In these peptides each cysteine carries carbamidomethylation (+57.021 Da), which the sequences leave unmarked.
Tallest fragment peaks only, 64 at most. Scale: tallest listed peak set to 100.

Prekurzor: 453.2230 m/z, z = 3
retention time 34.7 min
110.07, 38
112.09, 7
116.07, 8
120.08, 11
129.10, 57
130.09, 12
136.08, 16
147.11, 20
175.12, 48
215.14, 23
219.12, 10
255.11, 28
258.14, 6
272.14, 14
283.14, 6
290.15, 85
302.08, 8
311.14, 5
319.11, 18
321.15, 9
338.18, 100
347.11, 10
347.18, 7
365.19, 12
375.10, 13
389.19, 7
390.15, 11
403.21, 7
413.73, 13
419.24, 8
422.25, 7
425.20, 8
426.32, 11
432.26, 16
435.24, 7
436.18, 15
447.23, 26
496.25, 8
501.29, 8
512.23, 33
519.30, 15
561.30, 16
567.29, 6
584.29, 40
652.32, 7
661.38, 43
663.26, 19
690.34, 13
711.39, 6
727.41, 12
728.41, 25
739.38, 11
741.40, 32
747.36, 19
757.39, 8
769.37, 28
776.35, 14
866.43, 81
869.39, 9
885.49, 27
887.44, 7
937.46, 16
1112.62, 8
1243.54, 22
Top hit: HVQM[Oxidation]VGEEGTVR
Confidence in the match: 0.99
Alternatives: n/a
Formula: C55H92N18O20S
Precursor error: +1.2 ppm
Matched intensity: 17%
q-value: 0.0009
Residues the ladder does not order: H1-Q3, G9-V11
Peak assignments:
110.07, 38 (immonium H)
112.09, 7 (immonium R-NH3)
116.07, 8 (?)
120.08, 11 (?)
129.10, 57 (?)
130.09, 12 (?)
136.08, 16 (?)
147.11, 20 (?)
175.12, 48 (y1)
215.14, 23 (?)
219.12, 10 (?)
255.11, 28 (?)
258.14, 6 (?)
272.14, 14 (?)
283.14, 6 (?)
290.15, 85 (?)
302.08, 8 (?)
311.14, 5 (?)
319.11, 18 (?)
321.15, 9 (?)
338.18, 100 (?)
347.11, 10 (?)
347.18, 7 (b3-H2O)
365.19, 12 (b3)
375.10, 13 (?)
389.19, 7 (?)
390.15, 11 (?)
403.21, 7 (?)
413.73, 13 (?)
419.24, 8 (?)
422.25, 7 (?)
425.20, 8 (?)
426.32, 11 (?)
432.26, 16 (y4)
435.24, 7 (?)
436.18, 15 (?)
447.23, 26 (?)
496.25, 8 (?)
501.29, 8 (?)
512.23, 33 (b4)
519.30, 15 (?)
561.30, 16 (y5)
567.29, 6 (?)
584.29, 40 (?)
652.32, 7 (?)
661.38, 43 (?)
663.26, 19 (?)
690.34, 13 (y6)
711.39, 6 (?)
727.41, 12 (?)
728.41, 25 (?)
739.38, 11 (?)
741.40, 32 (?)
747.36, 19 (y7)
757.39, 8 (?)
769.37, 28 (?)
776.35, 14 (?)
866.43, 81 (?)
869.39, 9 (?)
885.49, 27 (?)
887.44, 7 (?)
937.46, 16 (?)
1112.62, 8 (?)
1243.54, 22 (?)

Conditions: Proteins were proteolysed with trypsin. The instrument was Orbitrap Exploris 480.